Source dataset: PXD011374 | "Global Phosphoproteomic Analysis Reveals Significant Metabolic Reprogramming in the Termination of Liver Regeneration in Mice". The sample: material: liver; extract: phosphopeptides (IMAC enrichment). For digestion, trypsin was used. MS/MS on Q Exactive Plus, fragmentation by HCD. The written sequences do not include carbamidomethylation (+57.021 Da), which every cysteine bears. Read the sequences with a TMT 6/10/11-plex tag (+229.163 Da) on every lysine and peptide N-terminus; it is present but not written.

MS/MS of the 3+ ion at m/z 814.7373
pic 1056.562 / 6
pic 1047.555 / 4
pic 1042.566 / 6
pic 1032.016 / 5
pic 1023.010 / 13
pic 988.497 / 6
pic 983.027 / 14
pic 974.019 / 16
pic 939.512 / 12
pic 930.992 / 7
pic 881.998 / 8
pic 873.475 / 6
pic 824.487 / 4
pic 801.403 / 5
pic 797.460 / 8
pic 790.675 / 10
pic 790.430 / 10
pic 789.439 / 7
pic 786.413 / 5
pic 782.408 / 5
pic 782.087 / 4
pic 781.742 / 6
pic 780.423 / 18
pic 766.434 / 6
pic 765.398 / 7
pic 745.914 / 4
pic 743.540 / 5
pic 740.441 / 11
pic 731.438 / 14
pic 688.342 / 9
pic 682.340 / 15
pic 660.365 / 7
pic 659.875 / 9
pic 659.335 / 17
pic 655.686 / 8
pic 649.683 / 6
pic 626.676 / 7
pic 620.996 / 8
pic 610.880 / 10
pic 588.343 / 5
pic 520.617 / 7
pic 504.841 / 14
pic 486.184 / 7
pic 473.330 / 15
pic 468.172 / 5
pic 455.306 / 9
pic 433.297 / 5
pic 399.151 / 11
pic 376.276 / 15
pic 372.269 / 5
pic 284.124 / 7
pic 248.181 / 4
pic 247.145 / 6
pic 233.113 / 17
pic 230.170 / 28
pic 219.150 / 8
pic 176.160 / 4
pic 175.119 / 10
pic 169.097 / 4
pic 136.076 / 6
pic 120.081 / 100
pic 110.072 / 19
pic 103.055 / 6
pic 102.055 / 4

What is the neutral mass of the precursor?
2441.190 Da, where the mass equals 3 times (m/z − 1.00728).

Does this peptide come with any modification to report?
Yes, it carries phosphorylation on S4.

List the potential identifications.
1. RKPS[+79.9663]VPDTASPADDSFVD 99%

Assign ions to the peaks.
233.113 is y2, 743.540 is b2, 372.269 is b2++, 659.875 is b7++, 745.914 is b9++, 789.439 is b10++, 873.475 is b12++, 930.992 is b13++, 988.497 is b14++, 1032.016 is b15++, 455.306 is b4-H3PO4++, 504.841 is b5-H3PO4++, 610.880 is b7-H3PO4++, 740.441 is b10-H3PO4++, 780.423 is b10-H2O++, 824.487 is b12-H3PO4++, 881.998 is b13-H3PO4++, 939.512 is b14-H3PO4++, 983.027 is b15-H3PO4++, 1023.010 is b15-H2O++, 1056.562 is b16-H3PO4++, 782.087 is precursor-H3PO4+++, 169.097 is int(PA), 219.150 is int(FV-CO), 247.145 is int(FV), 284.124 is int(PAD), 399.151 is int(PADD), 486.184 is int(PADDS), 120.081 is F immonium, 230.170 is intact tag

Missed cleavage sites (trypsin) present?
The sequence shows 1: after R1.

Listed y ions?
y2.

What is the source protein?
SH2/SH3 adapter protein Nck1 (Nck1, Q99M51), residues 82 to 99.

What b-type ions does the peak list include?
b2, b7, b9, b10, b12, b13, b14 and b15.